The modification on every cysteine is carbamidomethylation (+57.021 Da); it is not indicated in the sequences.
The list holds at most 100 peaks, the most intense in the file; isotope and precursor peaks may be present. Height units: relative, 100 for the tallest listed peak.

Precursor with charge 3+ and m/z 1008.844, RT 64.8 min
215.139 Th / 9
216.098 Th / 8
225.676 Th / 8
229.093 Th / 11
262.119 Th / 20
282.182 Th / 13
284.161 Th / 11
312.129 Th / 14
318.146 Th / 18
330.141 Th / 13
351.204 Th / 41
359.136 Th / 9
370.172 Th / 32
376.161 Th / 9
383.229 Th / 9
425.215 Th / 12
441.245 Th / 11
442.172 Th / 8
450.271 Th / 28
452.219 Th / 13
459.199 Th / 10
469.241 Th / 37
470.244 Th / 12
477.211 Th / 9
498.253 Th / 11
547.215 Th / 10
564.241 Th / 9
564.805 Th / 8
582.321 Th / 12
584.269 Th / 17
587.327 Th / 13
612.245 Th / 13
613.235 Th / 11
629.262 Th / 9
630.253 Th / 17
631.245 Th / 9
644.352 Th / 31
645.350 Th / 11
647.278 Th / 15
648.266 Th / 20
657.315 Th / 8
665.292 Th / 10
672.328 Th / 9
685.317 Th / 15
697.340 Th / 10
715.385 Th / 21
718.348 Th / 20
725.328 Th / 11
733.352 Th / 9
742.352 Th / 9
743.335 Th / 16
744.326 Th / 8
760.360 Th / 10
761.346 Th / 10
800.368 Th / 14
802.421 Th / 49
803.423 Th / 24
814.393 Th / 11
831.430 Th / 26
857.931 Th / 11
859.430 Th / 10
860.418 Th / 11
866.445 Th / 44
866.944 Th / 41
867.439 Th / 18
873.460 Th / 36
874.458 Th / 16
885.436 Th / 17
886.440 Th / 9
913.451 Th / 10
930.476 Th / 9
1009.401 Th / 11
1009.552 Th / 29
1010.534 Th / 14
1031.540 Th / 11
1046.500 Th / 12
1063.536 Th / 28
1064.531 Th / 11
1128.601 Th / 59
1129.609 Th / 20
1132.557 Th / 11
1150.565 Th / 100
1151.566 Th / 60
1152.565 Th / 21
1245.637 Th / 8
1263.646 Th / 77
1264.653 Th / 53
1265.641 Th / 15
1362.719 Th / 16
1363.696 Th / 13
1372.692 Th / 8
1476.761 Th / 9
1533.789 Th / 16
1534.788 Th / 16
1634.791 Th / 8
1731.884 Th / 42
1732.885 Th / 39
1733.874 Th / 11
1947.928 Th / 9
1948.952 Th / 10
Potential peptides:
1. STFNNTIVSITDPTGNVISW[+3.9949]ASAGHVGFK (0.90)
Mods: oxidation to kynurenine on W20 | Monoisotopic mass: 3023.4989 Da | Bonds covered: 16 of 28 | Protein's organism: Streptomyces peucetius | Observed mass: 3023.510 Da | Order taken from the database: S1-N5, I7-D12, P13-T14, G27-K29
Fragment assignments: 1150.565 (y(11)) | 1263.646 (y(12)) | 1151.566 (y(11) isotope) | 1264.653 (y(12) isotope) | 802.421 (y(8)) | 866.445 (y(17)(2+)) | 1731.884 (y(17)) | 351.204 (y(3)) | 866.944 (y(17)(2+) isotope) | 1732.885 (y(17) isotope) | 469.241 (PTGNV internal) | 873.460 (y(9)) | 370.172 (PTGN internal) | 644.352 (y(6)) | 450.271 (y(4)) | 1063.536 (y(10)) | 803.423 (y(8) isotope) | 715.385 (y(7)) | 1152.565 (y(11) 2nd isotope) | 648.266 (b(6)-NH3) | 262.119 (FN internal) | 867.439 (y(17)(2+) 2nd isotope) | 318.146 (b(3)-H2O) | 1533.789 (y(15)) | 1362.719 (y(13)) | 874.458 (y(9) isotope) | 1534.788 (y(15) isotope) | 647.278 (b(6)-H2O) | 312.129 (NNT-H2O internal) | 330.141 (NNT internal) | 587.327 (y(5)) | 582.321 (PTGNVI internal) | 1046.500 (y(10)-NH3) | 470.244 (PTGNV internal isotope) | 860.418 (b(8)-NH3) | 857.931 (y(17)-NH3(2+)) | 1733.874 (y(17) 2nd isotope) | 1132.557 (y(11)-H2O) | 645.350 (y(6) isotope) | 1064.531 (y(10) isotope) | 229.093 (NN internal) | 760.360 (b(7)-H2O) | 547.215 (b(5)-NH3) | 665.292 (b(6)) | 859.430 (b(8)-H2O) | 761.346 (b(7)-NH3) | 1476.761 (y(14)) | 564.241 (b(5)) | 477.211 (TFNN internal) | 376.161 (FNN internal) | 215.139 (TI internal) | 216.098 (NT internal) | 1245.637 (y(12)-H2O)

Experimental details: The sample material stems from Streptomyces peucetius subsp. caesius. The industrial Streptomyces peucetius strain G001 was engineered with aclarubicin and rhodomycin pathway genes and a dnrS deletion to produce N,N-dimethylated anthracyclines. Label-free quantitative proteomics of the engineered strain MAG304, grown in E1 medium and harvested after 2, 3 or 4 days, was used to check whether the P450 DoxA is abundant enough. Protease for the digest: trypsin. Instrument used: Q Exactive HF. Fragmentation used: HCD.